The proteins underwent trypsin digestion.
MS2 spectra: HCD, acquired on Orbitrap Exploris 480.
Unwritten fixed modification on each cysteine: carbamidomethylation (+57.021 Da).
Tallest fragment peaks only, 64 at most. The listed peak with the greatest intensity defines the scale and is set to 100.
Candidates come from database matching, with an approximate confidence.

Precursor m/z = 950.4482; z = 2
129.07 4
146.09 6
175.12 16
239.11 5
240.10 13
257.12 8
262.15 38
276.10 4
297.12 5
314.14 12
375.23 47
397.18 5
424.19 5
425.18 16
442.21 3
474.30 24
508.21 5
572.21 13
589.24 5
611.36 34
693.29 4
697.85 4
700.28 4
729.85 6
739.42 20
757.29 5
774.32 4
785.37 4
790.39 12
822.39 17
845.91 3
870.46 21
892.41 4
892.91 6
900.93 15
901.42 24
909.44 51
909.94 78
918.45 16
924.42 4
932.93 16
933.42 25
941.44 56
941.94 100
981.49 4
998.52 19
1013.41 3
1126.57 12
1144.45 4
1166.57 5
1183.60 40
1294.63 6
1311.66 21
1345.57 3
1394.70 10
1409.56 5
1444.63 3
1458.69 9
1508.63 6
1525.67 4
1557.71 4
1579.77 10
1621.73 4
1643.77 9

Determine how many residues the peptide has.
Peptide length = 16 residues.

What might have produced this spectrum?
QQGQM[Oxidation]QGQQMQHVISR - secure

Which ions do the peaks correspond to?
y1 = 175.12; b2-H2O = 239.11; b2-NH3 = 240.10; b2 = 257.12; y2 = 262.15; internal QM[Oxidation] = 276.10; b3-NH3 = 297.12; b3 = 314.14; y3 = 375.23; b4-H2O = 424.19; b4-NH3 = 425.18; b4 = 442.21; y4 = 474.30; b5-NH3 = 572.21; b5 = 589.24; y5 = 611.36; y12-CH4SO(2+) = 697.85; b6-NH3 = 700.28; y12(2+) = 729.85; y6 = 739.42; b7-NH3 = 757.29; b7 = 774.32; y13-NH3(2+) = 785.37; y14-CH4SO(2+) = 790.39; y14(2+) = 822.39; y7 = 870.46; parent-CH4SO(2+) = 918.45; parent-H2O(2+) = 941.44; parent-NH3(2+) = 941.94; y8-NH3 = 981.49; y8 = 998.52; b9-NH3 = 1013.41; y9 = 1126.57; b10-NH3 = 1144.45; y10-NH3 = 1166.57; y10 = 1183.60; y11-NH3 = 1294.63; y11 = 1311.66; y12-CH4SO = 1394.70; b12-NH3 = 1409.56; y12 = 1458.69; b13-NH3 = 1508.63; b13 = 1525.67; y14-CH4SO = 1579.77; b14-NH3 = 1621.73; y14 = 1643.77

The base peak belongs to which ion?
Assignment for m/z 941.94: parent-NH3(2+), i.e. the whole peptide after loss of ammonia.

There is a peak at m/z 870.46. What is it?
The ion y7 gives the peak at m/z 870.46; it corresponds to the last 7 residues (MQHVISR), charge 1+.